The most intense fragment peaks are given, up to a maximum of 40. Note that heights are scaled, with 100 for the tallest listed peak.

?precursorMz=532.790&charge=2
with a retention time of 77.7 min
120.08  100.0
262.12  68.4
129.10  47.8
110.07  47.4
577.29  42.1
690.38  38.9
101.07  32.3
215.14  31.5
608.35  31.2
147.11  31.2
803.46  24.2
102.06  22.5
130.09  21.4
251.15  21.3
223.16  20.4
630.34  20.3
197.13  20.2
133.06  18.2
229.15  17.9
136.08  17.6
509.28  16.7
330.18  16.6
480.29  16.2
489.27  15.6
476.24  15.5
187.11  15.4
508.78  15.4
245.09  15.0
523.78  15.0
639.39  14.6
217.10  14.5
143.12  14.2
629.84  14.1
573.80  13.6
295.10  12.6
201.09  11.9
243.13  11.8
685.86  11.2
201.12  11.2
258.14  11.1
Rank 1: FNILTSNQK, probability 99%
Modifications: none
Elemental formula: C47H77N13O15
Calculated mass: 1063.5662 Da
Cleavages seen: 5 of 8
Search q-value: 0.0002
Neutral mass: 1063.565 Da
Order not fixed by the main ion series: F1-N2, S6-Q8
Ion assignments: 101.07 Q immonium, 120.08 F immonium, 129.10 y1-H2O, 130.09 y1-NH3, 147.11 y1, 245.09 b2-NH3, 258.14 y2-NH3, 262.12 b2, 476.24 y4, 523.78 precursor-H2O++, 577.29 y5, 690.38 y6, 803.46 y7

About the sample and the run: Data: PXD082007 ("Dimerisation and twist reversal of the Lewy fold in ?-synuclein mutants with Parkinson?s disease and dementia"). The sample derives from Homo sapiens. Conditions of this sample: material: brain; extract: sarkosyl-insoluble fraction; method: label-free LC-MS/MS, Q Exactive Plus. Proteins were digested with trypsin. Peptide fragmentation: HCD.